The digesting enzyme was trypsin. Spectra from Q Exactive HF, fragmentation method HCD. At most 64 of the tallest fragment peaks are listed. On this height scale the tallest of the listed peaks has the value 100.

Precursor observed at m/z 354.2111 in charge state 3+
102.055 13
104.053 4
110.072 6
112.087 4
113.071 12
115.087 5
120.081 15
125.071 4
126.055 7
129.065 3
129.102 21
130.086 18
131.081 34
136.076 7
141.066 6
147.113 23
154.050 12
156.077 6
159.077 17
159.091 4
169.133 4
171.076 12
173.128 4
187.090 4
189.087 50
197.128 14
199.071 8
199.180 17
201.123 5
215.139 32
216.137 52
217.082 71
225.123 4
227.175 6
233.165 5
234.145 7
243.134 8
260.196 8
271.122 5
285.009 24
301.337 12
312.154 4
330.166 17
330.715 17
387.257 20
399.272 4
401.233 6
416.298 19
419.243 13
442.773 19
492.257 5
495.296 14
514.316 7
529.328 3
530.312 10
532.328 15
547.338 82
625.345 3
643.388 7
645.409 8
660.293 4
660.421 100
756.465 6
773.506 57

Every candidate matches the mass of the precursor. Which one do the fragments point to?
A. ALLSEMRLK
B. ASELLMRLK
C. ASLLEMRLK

B (ASELLMRLK).

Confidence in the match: almost certain, 99%
Explained peaks: 102.055 [immonium E]; 104.053 [immonium M]; 112.087 [immonium R-NH3]; 129.102 [y1-H2O]; 130.086 [y1-NH3]; 131.081 [a2]; 141.066 [b2-H2O]; 147.113 [y1]; 159.077 [b2]; 189.087 [internal SE-CO]; 199.071 [internal SE-H2O]; 199.180 [internal LL-CO]; 215.139 [internal EL-CO]; 217.082 [internal SE]; 225.123 [internal EL-H2O]; 227.175 [internal LL]; 243.134 [internal EL]; 260.196 [y2]; 312.154 [internal SEL-H2O]; 330.166 [internal SEL]; 330.715 [y5²⁺]; 387.257 [y6²⁺]; 399.272 [y3-NH3]; 401.233 [internal LMR]; 416.298 [y3]; 442.773 [y7-H2O²⁺]; 495.296 [y8²⁺]; 514.316 [internal LLMR]; 529.328 [y4-H2O]; 530.312 [y4-NH3]; 547.338 [y4]; 660.421 [y5]; 773.506 [y6]